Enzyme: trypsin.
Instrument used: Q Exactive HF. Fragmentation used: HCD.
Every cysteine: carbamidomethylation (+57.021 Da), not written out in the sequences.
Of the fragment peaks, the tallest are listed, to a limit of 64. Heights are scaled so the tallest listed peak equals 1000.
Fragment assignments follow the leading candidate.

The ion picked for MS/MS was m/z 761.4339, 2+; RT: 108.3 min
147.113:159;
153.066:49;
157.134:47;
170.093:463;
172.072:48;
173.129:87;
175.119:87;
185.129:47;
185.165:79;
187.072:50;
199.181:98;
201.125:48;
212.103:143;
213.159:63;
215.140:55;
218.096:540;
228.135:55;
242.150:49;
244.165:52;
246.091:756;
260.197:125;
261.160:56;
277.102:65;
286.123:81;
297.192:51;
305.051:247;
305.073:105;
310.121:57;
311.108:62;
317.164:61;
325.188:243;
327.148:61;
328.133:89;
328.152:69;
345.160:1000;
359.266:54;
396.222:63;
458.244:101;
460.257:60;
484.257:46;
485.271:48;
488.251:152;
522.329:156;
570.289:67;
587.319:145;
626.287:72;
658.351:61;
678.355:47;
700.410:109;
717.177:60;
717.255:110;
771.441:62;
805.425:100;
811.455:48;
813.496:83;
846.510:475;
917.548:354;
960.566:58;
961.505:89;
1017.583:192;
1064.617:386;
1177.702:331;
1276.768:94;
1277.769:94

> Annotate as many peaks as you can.
147.113: y1 +K, 260.197: y2 +L, 359.266: y3 +V, 522.329: y4 +Y, 846.510: y7 +PNI, 917.548: y8 +A, 1064.617: y9 +F, 1177.702: y10 +L, 1276.768: y11 +V, 246.091: b2 +NM, 345.160: b3 +V, 458.244: b4 +L, 327.148: b3-H2O, 328.133: b3-NH3, 218.096: a2, 317.164: a3, 185.165: internal VL-CO, 212.103: internal PN, 213.159: internal VL, 228.135: internal NI, 261.160: internal LF, 325.188: internal PNI, 396.222: internal APNI, 488.251: internal PNIY, 587.319: internal PNIYV, 1277.769: y11 isotope

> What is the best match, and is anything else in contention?
NMVLFAPNIYVLK
Match confidence: secure